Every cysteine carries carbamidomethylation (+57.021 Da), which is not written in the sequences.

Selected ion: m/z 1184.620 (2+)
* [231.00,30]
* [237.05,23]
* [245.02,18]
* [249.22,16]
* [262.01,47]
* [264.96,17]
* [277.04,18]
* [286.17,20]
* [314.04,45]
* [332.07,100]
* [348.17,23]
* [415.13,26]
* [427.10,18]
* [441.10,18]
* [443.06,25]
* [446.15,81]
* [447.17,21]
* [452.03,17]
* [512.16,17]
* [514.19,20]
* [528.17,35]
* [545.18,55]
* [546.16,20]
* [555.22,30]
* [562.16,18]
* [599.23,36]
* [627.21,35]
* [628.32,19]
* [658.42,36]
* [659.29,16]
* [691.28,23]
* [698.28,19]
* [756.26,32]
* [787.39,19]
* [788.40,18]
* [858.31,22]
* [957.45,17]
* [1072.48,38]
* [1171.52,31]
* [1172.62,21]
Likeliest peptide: FTTYLTENNLVDVAELVAIDK 99%
Modifications: none | Molecular formula: C107H170N24O36 | Matched intensity: 53% | Bond coverage: 9 of 20 | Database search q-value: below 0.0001 | Order taken from the database: F1-L10, A18-I19, D20-K21
Fragment assignments: 231.00 -> b2-H2O, 245.02 -> y2-NH3, 262.01 -> y2, 332.07 -> b3-H2O, 446.15 -> y4, 447.17 -> y4 M+1, 528.17 -> y5-NH3 or y10-H2O++, 545.18 -> y5, 546.16 -> y5 M+1, 658.42 -> y6, 659.29 -> y6 M+1, 787.39 -> y7, 858.31 -> y8, 957.45 -> y9, 1072.48 -> y10, 1171.52 -> y11, 1172.62 -> y11 M+1

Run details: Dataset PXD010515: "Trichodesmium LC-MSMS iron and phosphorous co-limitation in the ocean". Sample from Trichodesmium erythraeum IMS101. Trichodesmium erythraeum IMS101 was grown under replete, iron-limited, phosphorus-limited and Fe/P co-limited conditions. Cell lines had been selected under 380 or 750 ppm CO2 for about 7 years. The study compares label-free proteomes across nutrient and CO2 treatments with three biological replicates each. Sample conditions: strain: IMS101. The peptides result from digestion with trypsin. MS/MS acquired on Orbitrap Fusion. Expect fragment mass errors of up to 0.5 m/z.